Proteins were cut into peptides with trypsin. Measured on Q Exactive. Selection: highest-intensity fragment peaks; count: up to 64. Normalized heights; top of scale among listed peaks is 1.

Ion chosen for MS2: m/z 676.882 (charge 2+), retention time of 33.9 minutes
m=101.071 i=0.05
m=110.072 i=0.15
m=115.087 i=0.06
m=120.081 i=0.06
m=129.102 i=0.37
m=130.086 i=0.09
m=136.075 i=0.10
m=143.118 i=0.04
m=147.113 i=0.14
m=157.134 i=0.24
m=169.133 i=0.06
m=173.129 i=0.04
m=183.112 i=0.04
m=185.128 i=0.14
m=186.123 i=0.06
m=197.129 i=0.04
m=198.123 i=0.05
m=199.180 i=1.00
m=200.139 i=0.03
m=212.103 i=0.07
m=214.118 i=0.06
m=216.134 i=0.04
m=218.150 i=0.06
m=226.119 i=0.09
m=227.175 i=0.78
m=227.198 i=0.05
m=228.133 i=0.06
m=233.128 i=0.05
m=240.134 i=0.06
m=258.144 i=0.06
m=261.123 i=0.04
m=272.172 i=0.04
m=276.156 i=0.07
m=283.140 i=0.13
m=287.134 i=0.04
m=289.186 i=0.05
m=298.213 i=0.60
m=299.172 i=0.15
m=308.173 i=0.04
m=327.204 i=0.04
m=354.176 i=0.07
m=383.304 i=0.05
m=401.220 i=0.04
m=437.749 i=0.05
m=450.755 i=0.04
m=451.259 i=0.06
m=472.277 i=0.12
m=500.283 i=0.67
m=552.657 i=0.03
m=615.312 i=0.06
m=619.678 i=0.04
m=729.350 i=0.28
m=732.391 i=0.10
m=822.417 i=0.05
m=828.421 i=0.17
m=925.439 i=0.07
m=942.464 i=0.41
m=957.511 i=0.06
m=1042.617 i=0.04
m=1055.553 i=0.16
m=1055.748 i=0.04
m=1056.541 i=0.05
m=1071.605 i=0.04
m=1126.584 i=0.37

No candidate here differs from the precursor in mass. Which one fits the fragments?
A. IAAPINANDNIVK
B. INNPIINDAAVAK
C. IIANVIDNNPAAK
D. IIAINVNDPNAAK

Answer: D

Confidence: 99%
Fragment annotation: 147.113 = y1, 218.150 = y2, 289.186 = y3, 500.283 = y5, 615.312 = y6, 729.350 = y7, 828.421 = y8, 942.464 = y9, 1055.553 = y10, 1126.584 = y11, 227.175 = b2, 298.213 = b3, 129.102 = y1-H2O, 130.086 = y1-NH3, 200.139 = y2-H2O, 925.439 = y9-NH3, 199.180 = a2, 157.134 = int(IA-CO), 185.128 = int(IA), 186.123 = int(NV-CO), 212.103 = int(PN), 214.118 = int(NV), 228.133 = int(IN), 283.140 = int(PNA), 299.172 = int(AIN), 327.204 = int(INV), 354.176 = int(PNAA)